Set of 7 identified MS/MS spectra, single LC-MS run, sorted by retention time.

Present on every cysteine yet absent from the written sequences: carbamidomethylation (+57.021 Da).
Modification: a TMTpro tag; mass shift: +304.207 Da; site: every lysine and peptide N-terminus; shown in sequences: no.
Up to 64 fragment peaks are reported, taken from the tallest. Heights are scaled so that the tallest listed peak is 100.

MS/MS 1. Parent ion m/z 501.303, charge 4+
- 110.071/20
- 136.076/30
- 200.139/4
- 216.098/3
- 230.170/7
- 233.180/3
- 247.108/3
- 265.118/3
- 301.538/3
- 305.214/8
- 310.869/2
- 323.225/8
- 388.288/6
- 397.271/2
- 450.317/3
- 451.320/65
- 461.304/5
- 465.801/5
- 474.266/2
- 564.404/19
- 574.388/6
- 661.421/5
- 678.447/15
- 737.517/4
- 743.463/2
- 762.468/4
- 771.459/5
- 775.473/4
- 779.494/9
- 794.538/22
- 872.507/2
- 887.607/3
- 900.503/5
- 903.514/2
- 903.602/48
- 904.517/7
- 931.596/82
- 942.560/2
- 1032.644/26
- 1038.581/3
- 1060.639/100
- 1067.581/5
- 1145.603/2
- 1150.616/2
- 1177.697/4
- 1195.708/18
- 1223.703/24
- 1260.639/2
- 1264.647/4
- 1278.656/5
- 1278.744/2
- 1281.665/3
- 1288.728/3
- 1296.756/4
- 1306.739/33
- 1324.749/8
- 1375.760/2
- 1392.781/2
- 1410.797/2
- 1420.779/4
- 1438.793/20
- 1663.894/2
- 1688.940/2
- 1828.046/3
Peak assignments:
- y1 +K, 451.32
- y2 +I, 564.40
- y3 +N, 678.45
- y4 +T, 779.49
- y5 +Y, 942.56
- b1 +K, 737.52
- b2 +G, 794.54
- b3 +H, 931.60
- b4 +E, 1060.64
- b5 +Y, 1223.70
- b6 +T, 1324.75
- b7 +N, 1438.79
- y3-NH3, 661.42
- y4-NH3, 762.47
- b6-H2O, 1306.74
- b7-H2O, 1420.78
- a3, 903.60
- a4, 1032.64
- a5, 1195.71
- a6, 1296.76
- a7, 1410.80
- int. TN, 216.10
- int. YT-H2O, 247.11
- int. YT, 265.12
- immonium H, 110.07
- immonium Y, 136.08
- intact tag, 305.21
Proposed peptides:
1) KGHEYTNIK [secure, 99%]

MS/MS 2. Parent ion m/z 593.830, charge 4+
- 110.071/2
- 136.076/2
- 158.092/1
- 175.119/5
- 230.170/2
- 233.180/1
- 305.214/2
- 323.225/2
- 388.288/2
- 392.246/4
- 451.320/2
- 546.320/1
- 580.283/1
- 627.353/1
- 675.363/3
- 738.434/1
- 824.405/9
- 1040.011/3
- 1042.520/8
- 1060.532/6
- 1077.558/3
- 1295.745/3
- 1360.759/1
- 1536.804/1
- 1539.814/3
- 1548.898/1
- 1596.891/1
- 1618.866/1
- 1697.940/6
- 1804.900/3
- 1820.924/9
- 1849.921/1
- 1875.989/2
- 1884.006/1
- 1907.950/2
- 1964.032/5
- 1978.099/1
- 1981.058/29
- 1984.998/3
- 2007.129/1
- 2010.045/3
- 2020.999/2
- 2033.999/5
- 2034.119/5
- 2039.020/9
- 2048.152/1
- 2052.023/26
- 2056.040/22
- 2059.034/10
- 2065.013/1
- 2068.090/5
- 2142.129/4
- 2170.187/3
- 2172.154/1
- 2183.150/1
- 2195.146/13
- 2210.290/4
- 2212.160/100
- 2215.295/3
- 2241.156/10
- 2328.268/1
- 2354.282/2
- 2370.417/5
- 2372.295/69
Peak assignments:
- y1 +R, 175.12
- y6, 580.28
- y8 +PF, 824.41
- y10 +PR, 1077.56
- y12 +SK, 1596.89
- y13 +T, 1697.94
- y15 +GE, 1884.01
- y16 +P, 1981.06
- b1 +S, 392.25
- b3 +PG, 546.32
- b4 +E, 675.36
- b7 +TSK, 1295.75
- b9 +PR, 1548.90
- b14, 1978.10
- y1-NH3, 158.09
- y10-NH3, 1060.53
- y16-NH3, 1964.03
- parent, 2372.30
- immonium Y, 136.08
- intact tag, 305.21
Proposed peptides:
1) SPGETSKPRPFAGGGYR [secure, 99%]

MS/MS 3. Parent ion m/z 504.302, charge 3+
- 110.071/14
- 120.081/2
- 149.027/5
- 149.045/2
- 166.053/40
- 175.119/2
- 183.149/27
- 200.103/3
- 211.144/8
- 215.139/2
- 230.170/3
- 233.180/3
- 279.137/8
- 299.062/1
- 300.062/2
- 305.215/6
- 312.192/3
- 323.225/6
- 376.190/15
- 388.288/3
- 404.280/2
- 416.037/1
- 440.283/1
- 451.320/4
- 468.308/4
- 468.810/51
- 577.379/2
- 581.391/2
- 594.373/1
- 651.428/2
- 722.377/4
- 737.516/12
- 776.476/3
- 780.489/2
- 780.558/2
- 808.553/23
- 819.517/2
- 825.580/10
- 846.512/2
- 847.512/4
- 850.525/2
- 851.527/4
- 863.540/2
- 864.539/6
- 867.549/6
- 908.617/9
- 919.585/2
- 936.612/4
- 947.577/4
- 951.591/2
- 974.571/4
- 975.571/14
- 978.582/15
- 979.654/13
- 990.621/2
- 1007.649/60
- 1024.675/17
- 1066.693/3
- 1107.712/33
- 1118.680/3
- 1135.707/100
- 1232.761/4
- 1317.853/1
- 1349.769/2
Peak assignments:
- y1 +M[+15.9949], 166.05
- y2 +I, 279.14
- y3 +P, 376.19
- b1 +K, 737.52
- b2 +A, 808.55
- b3 +Q, 936.61
- b3++, 468.81
- b4 +A, 1007.65
- b5 +Q, 1135.71
- b6 +P, 1232.76
- y2-CH4SO, 215.14
- y3-CH4SO, 312.19
- b3-NH3, 919.59
- b4-NH3, 990.62
- b5-NH3, 1118.68
- a2, 780.56
- a3, 908.62
- a4, 979.65
- a5, 1107.71
- int. PI-CO, 183.15
- int. AQ, 200.10
- int. PI, 211.14
- intact tag, 305.22
Proposed peptides:
1) KAQAQPIM[+15.9949] [secure, 99%]

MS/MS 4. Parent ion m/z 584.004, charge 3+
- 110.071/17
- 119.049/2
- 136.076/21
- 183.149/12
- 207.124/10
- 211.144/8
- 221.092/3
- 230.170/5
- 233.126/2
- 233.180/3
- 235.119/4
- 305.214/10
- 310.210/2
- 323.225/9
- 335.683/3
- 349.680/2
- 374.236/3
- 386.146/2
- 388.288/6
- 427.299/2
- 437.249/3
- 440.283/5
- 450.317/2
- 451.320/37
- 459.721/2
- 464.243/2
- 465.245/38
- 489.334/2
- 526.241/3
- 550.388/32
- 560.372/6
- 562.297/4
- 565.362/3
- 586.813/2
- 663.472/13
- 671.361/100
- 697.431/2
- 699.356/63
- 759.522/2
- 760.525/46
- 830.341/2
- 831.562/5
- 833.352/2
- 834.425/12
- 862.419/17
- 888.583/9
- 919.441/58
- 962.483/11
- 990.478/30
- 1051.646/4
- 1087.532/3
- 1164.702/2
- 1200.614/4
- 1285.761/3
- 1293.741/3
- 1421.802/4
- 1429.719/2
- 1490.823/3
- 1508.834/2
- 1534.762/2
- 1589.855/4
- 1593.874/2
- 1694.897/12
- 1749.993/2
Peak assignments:
- y1 +K, 451.32
- y2 +V, 550.39
- y3 +L, 663.47
- y4 +P, 760.53
- y5 +A, 831.56
- y6 +G, 888.58
- y7 +Y, 1051.65
- y9 +PH, 1285.76
- b1 +C, 465.25
- b2 +P, 562.30
- b3 +H, 699.36
- b4 +Y, 862.42
- b5 +G, 919.44
- b6 +A, 990.48
- b7 +P, 1087.53
- b8 +L, 1200.61
- a1, 437.25
- a3, 671.36
- a4, 834.43
- a6, 962.48
- parent, 1749.99
- int. PL-CO, 183.15
- int. PH-CO, 207.12
- int. PL, 211.14
- int. YG, 221.09
- int. PH, 235.12
- int. PLV, 310.21
- int. PHYGA, 526.24
- immonium H, 110.07
- immonium Y, 136.08
- intact tag, 305.21
Proposed peptides:
1) CPHYGAPLVK [secure, 99%]

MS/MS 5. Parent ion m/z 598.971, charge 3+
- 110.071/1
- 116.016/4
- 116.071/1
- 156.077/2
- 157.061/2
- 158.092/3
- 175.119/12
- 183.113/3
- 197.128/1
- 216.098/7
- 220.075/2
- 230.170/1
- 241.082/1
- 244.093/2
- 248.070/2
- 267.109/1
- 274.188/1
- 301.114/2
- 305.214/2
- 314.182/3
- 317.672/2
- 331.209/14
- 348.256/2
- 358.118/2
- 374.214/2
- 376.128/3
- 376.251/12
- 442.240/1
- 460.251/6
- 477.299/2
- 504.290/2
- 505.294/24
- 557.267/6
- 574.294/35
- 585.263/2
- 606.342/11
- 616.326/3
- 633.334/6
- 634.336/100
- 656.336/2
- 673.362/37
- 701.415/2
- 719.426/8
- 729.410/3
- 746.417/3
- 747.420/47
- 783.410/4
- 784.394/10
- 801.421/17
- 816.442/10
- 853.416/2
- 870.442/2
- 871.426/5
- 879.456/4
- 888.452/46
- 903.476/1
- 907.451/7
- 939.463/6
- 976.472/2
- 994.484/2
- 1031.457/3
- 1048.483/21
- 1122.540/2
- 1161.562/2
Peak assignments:
- y1 +R, 175.12
- y2 +V, 274.19
- y3 +G, 331.21
- y4 +E, 460.25
- y5 +N, 574.29
- y6 +V, 673.36
- y7 +Q, 801.42
- y8 +S, 888.45
- y9 +C, 1048.48
- y10 +L, 1161.56
- b1 +A, 376.25
- b2 +E, 505.29
- b3 +E, 634.34
- b4 +L, 747.42
- b5 +C, 907.45
- b6 +S, 994.48
- b7 +Q, 1122.54
- y1-NH3, 158.09
- y3-NH3, 314.18
- y4-H2O, 442.24
- y5-NH3, 557.27
- y6-NH3, 656.34
- y7-H2O, 783.41
- y7-NH3, 784.39
- y8-H2O, 870.44
- y8-NH3, 871.43
- y9-NH3, 1031.46
- b3-H2O, 616.33
- b4-H2O, 729.41
- b6-H2O, 976.47
- a1, 348.26
- a2, 477.30
- a3, 606.34
- a4, 719.43
- a5, 879.46
- int. SQ, 216.10
- int. CS-CO, 220.08
- int. NE, 244.09
- int. CS, 248.07
- int. NEG, 301.11
- int. CSQ-H2O, 358.12
- int. CSQ, 376.13
- intact tag, 305.21
Proposed peptides:
1) AEELCSQVNEGVR [secure, 99%]

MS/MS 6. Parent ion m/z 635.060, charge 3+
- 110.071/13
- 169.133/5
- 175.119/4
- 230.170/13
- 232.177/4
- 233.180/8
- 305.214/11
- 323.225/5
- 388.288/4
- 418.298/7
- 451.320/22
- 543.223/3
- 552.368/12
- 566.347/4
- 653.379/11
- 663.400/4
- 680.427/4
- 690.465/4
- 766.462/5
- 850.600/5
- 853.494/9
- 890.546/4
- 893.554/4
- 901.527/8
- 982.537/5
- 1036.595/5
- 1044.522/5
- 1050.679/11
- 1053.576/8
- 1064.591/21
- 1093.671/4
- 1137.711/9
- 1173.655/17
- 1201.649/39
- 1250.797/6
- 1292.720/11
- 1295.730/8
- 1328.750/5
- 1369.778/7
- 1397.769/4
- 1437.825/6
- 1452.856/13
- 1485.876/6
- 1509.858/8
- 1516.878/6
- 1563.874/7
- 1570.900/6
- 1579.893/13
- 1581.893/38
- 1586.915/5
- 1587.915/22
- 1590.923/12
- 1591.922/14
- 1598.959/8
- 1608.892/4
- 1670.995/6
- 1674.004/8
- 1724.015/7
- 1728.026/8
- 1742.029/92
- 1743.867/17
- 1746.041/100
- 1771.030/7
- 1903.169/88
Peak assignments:
- y1 +K, 451.32
- y2 +D, 566.35
- y3 +S, 653.38
- y4 +L, 766.46
- y5 +S, 853.49
- y6 +E, 982.54
- y7 +A, 1053.58
- y8 +K, 1485.88
- b1 +L, 418.30
- b2 +K, 850.60
- b4 +AE, 1050.68
- b5 +S, 1137.71
- b6 +L, 1250.80
- b8 +SD, 1452.86
- parent, 1903.17
- intact tag, 305.21
Proposed peptides:
1) LKAESLSDK [probable, 90%]

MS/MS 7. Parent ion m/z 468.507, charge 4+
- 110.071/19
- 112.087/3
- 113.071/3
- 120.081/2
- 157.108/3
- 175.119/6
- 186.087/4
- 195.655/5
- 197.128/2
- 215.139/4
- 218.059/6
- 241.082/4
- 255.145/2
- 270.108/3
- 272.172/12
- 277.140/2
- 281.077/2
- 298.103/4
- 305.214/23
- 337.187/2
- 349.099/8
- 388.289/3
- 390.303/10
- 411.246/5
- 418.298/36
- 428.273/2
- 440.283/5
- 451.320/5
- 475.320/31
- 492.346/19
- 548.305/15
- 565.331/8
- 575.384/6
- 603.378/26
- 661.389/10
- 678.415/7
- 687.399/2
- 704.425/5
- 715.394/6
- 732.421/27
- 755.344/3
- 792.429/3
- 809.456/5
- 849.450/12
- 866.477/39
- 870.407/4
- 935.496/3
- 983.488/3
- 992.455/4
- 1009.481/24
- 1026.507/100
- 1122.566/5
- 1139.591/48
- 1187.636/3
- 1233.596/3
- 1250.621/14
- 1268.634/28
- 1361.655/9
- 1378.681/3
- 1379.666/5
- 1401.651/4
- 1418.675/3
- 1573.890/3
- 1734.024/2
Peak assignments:
- y1 +R, 175.12
- y2 +P, 272.17
- y3 +R, 428.27
- y4 +H, 565.33
- y5 +L, 678.42
- y6 +M, 809.46
- y7 +G, 866.48
- y8 +C, 1026.51
- y9 +L, 1139.59
- y10 +E, 1268.63
- b1 +L, 418.30
- b2 +G, 475.32
- b3 +Q, 603.38
- b4 +E, 732.42
- y1-H2O, 157.11
- y2-NH3, 255.15
- y3-NH3, 411.25
- y4-NH3, 548.31
- y5-NH3, 661.39
- y6-NH3, 792.43
- y7-NH3, 849.45
- y8-NH3, 1009.48
- y9-NH3, 1122.57
- y10-H2O, 1250.62
- y11-H2O, 1378.68
- y11-NH3, 1379.67
- b4-NH3, 715.39
- a1, 390.30
- a3, 575.38
- a4, 704.43
- int. GQ, 186.09
- int. CG, 218.06
- int. CGM, 349.10
- immonium H, 110.07
- immonium R-NH3, 112.09
- intact tag, 305.21
Proposed peptides:
1) LGQELCGMLHRPR [secure, 99%]

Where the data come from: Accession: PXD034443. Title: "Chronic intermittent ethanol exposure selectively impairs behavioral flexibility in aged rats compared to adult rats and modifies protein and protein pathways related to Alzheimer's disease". The sample originates from Rattus norvegicus. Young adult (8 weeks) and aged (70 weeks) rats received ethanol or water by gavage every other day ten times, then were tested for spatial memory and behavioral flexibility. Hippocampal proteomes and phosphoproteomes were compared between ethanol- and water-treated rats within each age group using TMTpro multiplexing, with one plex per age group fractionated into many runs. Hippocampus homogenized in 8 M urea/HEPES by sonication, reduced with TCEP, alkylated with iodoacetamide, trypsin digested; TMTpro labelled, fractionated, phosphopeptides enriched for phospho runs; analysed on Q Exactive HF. Experimental condition: material: hippocampus; time: aged (70 weeks old at start); tmt mix: ethanol gavage and water gavage rats; fraction: 11. Enzyme used for proteolysis: trypsin. Instrument for these spectra: Q Exactive HF.